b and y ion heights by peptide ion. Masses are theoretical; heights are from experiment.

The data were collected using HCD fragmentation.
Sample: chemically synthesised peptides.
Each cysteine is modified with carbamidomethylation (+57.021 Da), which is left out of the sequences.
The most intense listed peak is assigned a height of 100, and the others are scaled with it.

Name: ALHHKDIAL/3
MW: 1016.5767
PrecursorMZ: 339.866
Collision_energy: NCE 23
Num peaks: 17
132.10 58 y1
185.13 10 b2
203.14 10 y2
322.19 11 b3
348.71 2 y6^2+
351.69 33 b6^2+
408.23 31 b7^2+
417.24 31 y7^2+
431.25 3 y4
443.75 100 b8^2+
459.25 5 b4
473.78 14 y8^2+
559.34 3 y5
587.34 2 b5
696.40 8 y6
702.37 25 b6
815.45 3 b7

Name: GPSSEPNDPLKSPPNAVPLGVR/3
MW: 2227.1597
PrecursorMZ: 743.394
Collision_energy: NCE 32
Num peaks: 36
155.08 23 b2
175.12 10 y1
242.11 19 b3
271.18 9 y5^2+
320.71 1 y6^2+
329.15 4 b4
331.21 5 y3
444.29 4 y4
458.19 13 b5
461.78 13 y9^2+
510.30 91 y10^2+
541.35 100 y5
553.82 2 y11^2+
617.87 6 y12^2+
640.41 13 y6
653.82 1 b13^2+
702.34 1 b14^2+
711.45 14 y7
722.94 24 y14^2+
780.45 4 y15^2+
784.31 9 b8
794.88 1 b16^2+
825.49 13 y8
837.47 5 y16^2+
886.00 58 y17^2+
922.55 54 y9
950.52 5 y18^2+
994.03 8 y19^2+
1019.60 82 y10
1037.55 14 y20^2+
1106.63 50 y11
1122.54 3 b11
1209.57 7 b12
1234.73 10 y12
1347.81 2 y13
1444.86 7 y14

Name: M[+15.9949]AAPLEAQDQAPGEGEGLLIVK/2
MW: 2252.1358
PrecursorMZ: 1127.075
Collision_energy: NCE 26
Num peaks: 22
147.11 3 y1
219.08 29 b2
246.18 5 y2
290.12 31 b3
359.27 6 y3
472.35 5 y4
629.30 11 b6
642.45 6 y6
700.33 6 b7
828.52 12 y8
943.42 5 b9
982.52 81 y19^2+
1018.04 18 y20^2+
1071.48 7 b10
1111.64 100 y11
1142.51 30 b11
1182.67 26 y12
1310.73 6 y13
1425.76 18 y14
1553.82 6 y15
1624.85 16 y16
1964.03 18 y19

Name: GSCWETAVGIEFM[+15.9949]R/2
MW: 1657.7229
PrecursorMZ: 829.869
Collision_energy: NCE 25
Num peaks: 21
175.12 3 y1
305.09 12 b3
322.15 2 y2
469.22 11 y3
491.17 6 b4
598.27 31 y4
620.21 9 b5
711.35 11 y5
721.26 4 b6
757.84 5 y12^2+
768.37 100 y6
792.30 13 b7
801.36 8 y13^2+
867.44 43 y7
891.37 18 b8
938.48 30 y8
948.39 2 b9
1039.52 50 y9
1061.47 5 b10
1168.57 29 y10
1354.65 15 y11

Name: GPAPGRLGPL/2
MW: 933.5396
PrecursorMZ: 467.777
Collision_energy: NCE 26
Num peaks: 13
155.08 36 b2
226.12 29 b3
229.15 3 y2
286.18 1 y3
355.22 57 y7^2+
390.74 5 y8^2+
402.23 1 b9^2+
439.27 4 y9^2+
612.38 6 y6
649.38 1 b7
706.40 4 b8
709.44 100 y7
780.47 27 y8

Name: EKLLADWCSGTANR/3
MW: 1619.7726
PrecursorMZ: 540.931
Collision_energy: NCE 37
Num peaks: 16
175.12 17 y1
231.13 1 y4^2+
258.14 11 b2
289.16 7 y2
360.20 20 y3
371.23 15 b3
383.17 1 y7^2+
461.25 18 y4
484.31 6 b4
518.27 51 y5
555.35 4 b5
605.30 100 y6
670.38 10 b6
765.33 26 y7
856.46 2 b7
951.41 2 y8

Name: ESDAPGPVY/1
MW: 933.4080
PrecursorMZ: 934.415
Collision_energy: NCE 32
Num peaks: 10
281.15 5 y2
332.11 7 b3
378.20 37 y3
403.15 4 b4
435.22 15 y4
500.20 1 b5
532.28 100 y5
557.22 2 b6
603.31 6 y6
753.34 2 b8

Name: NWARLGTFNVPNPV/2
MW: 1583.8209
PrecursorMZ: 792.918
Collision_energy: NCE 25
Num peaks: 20
215.14 92 y2
301.13 4 b2
329.18 3 y3
426.23 76 y4
525.30 4 y5
528.27 3 b4
530.77 7 b9^2+
580.30 8 b10^2+
628.83 4 b11^2+
641.35 2 b5
685.85 5 b12^2+
698.37 3 b6
734.38 5 b13^2+
799.42 2 b7
946.49 5 b8
1060.53 10 b9
1159.60 100 b10
1213.67 2 y11
1284.71 4 y12
1370.70 29 b12

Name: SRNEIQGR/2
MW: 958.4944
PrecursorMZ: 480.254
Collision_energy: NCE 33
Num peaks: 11
175.12 100 y1
232.14 18 y2
244.14 16 b2
360.20 21 y3
473.28 32 y4
487.23 46 b4
600.31 43 b5
602.33 23 y5
716.37 71 y6
728.37 23 b6
785.39 24 b7

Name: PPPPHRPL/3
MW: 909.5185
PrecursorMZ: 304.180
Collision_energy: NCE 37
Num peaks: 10
195.11 20 b2
229.15 16 y2
261.66 23 y4^2+
292.17 2 b3
310.19 34 y5^2+
358.71 7 y6^2+
385.26 25 y3
522.31 56 y4
619.37 100 y5
716.42 26 y6

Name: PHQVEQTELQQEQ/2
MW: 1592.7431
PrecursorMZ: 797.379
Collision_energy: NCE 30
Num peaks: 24
147.08 100 y1
235.12 47 b2
276.12 32 y2
363.18 37 b3
404.18 38 y3
410.70 5 b7^2+
462.25 38 b4
475.22 33 b8^2+
531.76 14 b9^2+
532.24 16 y4
591.29 35 b5
595.79 25 b10^2+
645.32 9 y5
659.82 22 b11^2+
719.35 41 b6
724.34 18 b12^2+
774.36 4 y6
820.39 24 b7
875.41 5 y7
949.44 73 b8
1062.52 81 b9
1190.58 63 b10
1318.64 20 b11
1447.68 10 b12

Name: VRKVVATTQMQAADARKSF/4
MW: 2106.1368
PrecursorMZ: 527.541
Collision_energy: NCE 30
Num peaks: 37
166.09 52 y1
253.12 10 y2
256.18 6 b2
291.71 23 b5^2+
304.68 84 y5^2+
327.23 16 b6^2+
362.19 6 y6^2+
377.75 10 b7^2+
381.21 6 y3
384.27 6 b3
397.71 10 y7^2+
428.27 6 b8^2+
433.23 23 y8^2+
451.89 16 y12^3+
483.34 16 b4
492.30 61 b9^2+
497.26 29 y9^2+
557.82 26 b10^2+
562.78 100 y10^2+
582.41 29 b5
608.35 32 y5
621.85 26 b11^2+
626.81 81 y11^2+
648.03 6 b18^3+
653.45 32 b6
657.37 10 b12^2+
677.33 77 y12^2+
723.38 48 y6
727.86 77 y13^2+
750.40 13 b14^2+
754.49 10 b7
763.38 39 y14^2+
794.42 52 y7
812.91 6 y15^2+
865.45 71 y8
983.60 6 b9
993.51 19 y9

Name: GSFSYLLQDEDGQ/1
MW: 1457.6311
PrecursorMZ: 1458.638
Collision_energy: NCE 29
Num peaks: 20
147.08 10 y1
204.10 18 y2
292.13 4 b3
319.12 17 y3
379.16 18 b4
448.17 12 y4
542.22 35 b5
563.19 31 y5
655.31 88 b6
691.25 100 y6
768.39 60 b7
804.34 88 y7
896.45 27 b8
917.42 35 y8
1011.48 15 b9
1080.48 11 y9
1140.52 11 b10
1167.52 7 y10
1255.55 9 b11
1312.57 6 b12